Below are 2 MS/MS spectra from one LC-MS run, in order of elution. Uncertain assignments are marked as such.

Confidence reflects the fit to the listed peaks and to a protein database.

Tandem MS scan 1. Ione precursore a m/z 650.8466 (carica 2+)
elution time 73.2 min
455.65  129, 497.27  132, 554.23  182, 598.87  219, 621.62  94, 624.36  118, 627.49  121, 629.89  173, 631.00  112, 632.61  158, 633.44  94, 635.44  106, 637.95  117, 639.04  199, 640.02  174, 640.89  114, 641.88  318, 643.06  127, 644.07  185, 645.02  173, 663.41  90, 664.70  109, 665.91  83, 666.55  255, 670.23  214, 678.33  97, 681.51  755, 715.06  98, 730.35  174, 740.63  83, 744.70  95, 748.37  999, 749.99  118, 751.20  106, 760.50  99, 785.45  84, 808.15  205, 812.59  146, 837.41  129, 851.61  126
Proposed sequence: no confident match

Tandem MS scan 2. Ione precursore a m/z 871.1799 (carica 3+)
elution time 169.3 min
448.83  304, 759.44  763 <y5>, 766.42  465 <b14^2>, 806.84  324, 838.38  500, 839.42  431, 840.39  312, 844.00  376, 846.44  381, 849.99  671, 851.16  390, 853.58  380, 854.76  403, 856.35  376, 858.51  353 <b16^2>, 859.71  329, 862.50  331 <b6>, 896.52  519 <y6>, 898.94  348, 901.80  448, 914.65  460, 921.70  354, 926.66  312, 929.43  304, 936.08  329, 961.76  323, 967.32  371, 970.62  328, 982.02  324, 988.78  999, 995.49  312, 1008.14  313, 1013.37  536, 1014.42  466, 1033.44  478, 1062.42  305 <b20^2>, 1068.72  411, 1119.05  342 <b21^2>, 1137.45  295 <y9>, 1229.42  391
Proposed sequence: (tmt)-GDFLLSVNGASLAGLAHGNVLK(tmt) (0.45)

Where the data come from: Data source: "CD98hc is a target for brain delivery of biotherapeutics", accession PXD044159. Organism: Homo sapiens. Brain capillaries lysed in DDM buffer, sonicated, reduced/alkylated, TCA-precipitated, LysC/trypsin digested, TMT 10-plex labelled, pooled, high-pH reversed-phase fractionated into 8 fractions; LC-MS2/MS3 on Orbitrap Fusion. Proteins were proteolysed with trypsin. Instrument used: Orbitrap Fusion. Fragmentation used: CID. Fragment masses are of low resolution, good to about 0.5 m/z.